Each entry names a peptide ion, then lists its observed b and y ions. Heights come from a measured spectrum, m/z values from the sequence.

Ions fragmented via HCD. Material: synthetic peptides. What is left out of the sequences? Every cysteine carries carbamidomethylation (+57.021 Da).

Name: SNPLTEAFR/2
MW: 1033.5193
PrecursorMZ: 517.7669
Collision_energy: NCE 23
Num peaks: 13
175.119 1 y1
202.082 21 b2
299.135 3 b3
322.187 2 y2
393.224 2 y3
412.219 3 b4
417.229 100 y7++
474.251 2 y8++
513.267 2 b5
522.267 5 y4
623.315 14 y5
736.399 3 y6
833.452 20 y7

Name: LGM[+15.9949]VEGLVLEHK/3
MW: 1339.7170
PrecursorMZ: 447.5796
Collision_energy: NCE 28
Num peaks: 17
147.113 59 y1
171.113 31 b2
207.111 15 y3++
263.653 15 y4++
284.172 34 y2
313.187 27 y5++
413.214 30 y3
462.761 18 y8++
512.295 27 y9++
526.298 88 y4
585.813 34 y10++
603.281 39 b6
614.324 100 y11++
625.367 54 y5
716.365 36 b7
795.472 29 y7
924.515 26 y8

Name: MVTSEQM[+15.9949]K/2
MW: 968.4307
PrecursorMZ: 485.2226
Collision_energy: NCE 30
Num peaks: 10
147.113 9 y1
231.116 31 b2
294.148 7 y2
332.164 4 b3
370.168 3 y6++
422.207 5 y3
551.249 7 y4
638.281 20 y5
739.329 100 y6
838.398 15 y7

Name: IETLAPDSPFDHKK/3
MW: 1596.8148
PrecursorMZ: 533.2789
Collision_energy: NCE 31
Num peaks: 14
147.113 100 y1
243.134 54 b2
275.208 12 y2
344.182 10 b3
386.211 15 y6++
412.267 12 y3
429.727 17 y7++
535.767 82 y9++
571.285 73 y10++
678.351 45 y12++
771.415 33 y6
858.447 28 y7
1070.526 43 y9
1071.536 19 b10

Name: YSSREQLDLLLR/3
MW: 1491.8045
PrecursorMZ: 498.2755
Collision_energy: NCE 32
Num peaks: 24
175.119 9 y1
201.147 1 y3++
251.103 5 b2
257.689 1 y4++
288.203 8 y2
312.143 1 b5++
376.172 1 b6++
401.287 13 y3
432.714 1 b7++
490.228 1 b8++
494.236 1 b4
514.371 24 y4
578.346 2 y9++
621.862 44 y10++
623.278 3 b5
629.398 24 y5
665.378 100 y11++
742.482 5 y6
751.337 9 b6
864.421 1 b7
870.541 1 y7
979.448 5 b8
999.583 2 y8
1092.532 1 b9

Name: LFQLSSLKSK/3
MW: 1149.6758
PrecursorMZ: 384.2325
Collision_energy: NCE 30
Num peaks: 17
147.113 13 y1
234.145 40 y2
238.166 1 y4++
261.160 14 b2
281.682 6 y5++
325.198 20 y6++
362.240 33 y3
381.740 8 y7++
389.218 15 b3
445.769 6 y8++
475.324 19 y4
502.792 1 b9++
519.303 15 y9++
562.356 36 y5
649.388 100 y6
762.472 76 y7
890.531 4 y8

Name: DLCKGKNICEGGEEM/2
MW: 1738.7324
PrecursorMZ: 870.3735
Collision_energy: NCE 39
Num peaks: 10
150.058 100 y1
229.118 66 b2
279.101 17 y2
389.149 64 b3
574.265 27 b5
702.360 39 b6
816.403 35 b7
929.487 27 b8
1089.518 8 b9
1223.503 8 y11

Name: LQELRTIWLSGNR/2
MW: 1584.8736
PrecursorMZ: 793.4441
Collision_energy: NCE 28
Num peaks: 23
175.119 22 y1
242.150 15 b2
346.183 4 y3
371.193 9 b3
433.215 11 y4
484.277 3 b4
546.299 9 y5
551.809 2 y9++
608.352 100 y10++
640.378 9 b5
672.873 7 y11++
706.388 2 b12++
732.379 19 y6
736.902 4 y12++
741.425 5 b6
845.463 9 y7
854.509 10 b7
946.510 18 y8
1040.589 10 b8
1153.673 15 b9
1240.705 5 b10
1297.726 4 b11
1411.769 13 b12

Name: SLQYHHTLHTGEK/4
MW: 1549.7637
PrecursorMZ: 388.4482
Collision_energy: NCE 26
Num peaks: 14
147.113 64 y1
201.123 73 b2
286.145 28 y5++
333.177 24 y3
353.849 19 y9+++
393.211 36 y7++
408.204 73 y10+++
434.225 57 y4
450.890 100 y11+++
461.741 92 y8++
488.585 65 y12+++
530.270 61 y9++
571.283 33 y5
611.802 42 y10++

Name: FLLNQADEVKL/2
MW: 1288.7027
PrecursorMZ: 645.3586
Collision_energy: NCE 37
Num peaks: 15
132.102 6 y1
260.197 67 y2
261.160 100 b2
359.265 17 y3
374.244 6 b3
401.719 1 y7++
458.740 1 y8++
488.308 12 y4
603.335 17 y5
616.345 2 b5
674.372 21 y6
802.430 11 y7
916.473 33 y8
1029.557 30 y9
1142.642 4 y10

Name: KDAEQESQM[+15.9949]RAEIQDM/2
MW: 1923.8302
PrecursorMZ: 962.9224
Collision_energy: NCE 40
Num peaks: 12
150.058 49 y1
244.129 100 b2
265.085 15 y2
315.166 64 b3
393.144 14 y3
444.209 30 b4
572.267 14 b5
701.310 22 b6
710.312 20 b12++
788.342 17 b7
862.409 34 y7
1290.574 21 b11

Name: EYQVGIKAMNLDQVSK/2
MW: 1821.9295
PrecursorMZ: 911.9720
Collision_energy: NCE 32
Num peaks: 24
147.113 36 y1
234.145 100 y2
293.113 12 b2
333.213 36 y3
421.172 80 b3
461.272 22 y4
520.240 16 b4
576.299 21 y5
577.262 19 b5
652.356 12 y12++
690.346 30 b6
701.890 21 y13++
765.919 29 y14++
803.426 13 y7
847.451 37 y15++
889.478 17 b8
934.466 34 y8
1005.503 85 y9
1133.598 82 y10
1247.645 14 b11
1303.704 80 y12
1362.672 27 b12
1402.772 30 y13
1490.731 15 b13

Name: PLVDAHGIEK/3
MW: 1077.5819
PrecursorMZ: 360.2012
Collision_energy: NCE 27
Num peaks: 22
147.113 42 y1
211.144 46 b2
276.155 16 y2
292.164 34 y5++
310.213 9 b3
317.171 18 b6++
327.682 60 y6++
345.682 41 b7++
385.196 33 y7++
389.239 6 y3
402.224 5 b8++
425.239 28 b4
434.730 67 y8++
446.261 65 y4
466.745 5 b9++
491.272 33 y9++
496.277 10 b5
583.320 28 y5
654.357 26 y6
690.357 8 b7
769.384 100 y7
868.452 19 y8

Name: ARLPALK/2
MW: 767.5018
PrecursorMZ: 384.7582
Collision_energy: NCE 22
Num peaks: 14
147.113 47 y1
219.645 2 b4++
228.146 3 b2
255.163 2 b5++
260.197 9 y2
311.705 2 b6++
331.234 1 y3
341.230 4 b3
349.240 1 y6++
428.287 4 y4
438.282 1 b4
509.319 55 b5
541.371 4 y5
622.404 100 b6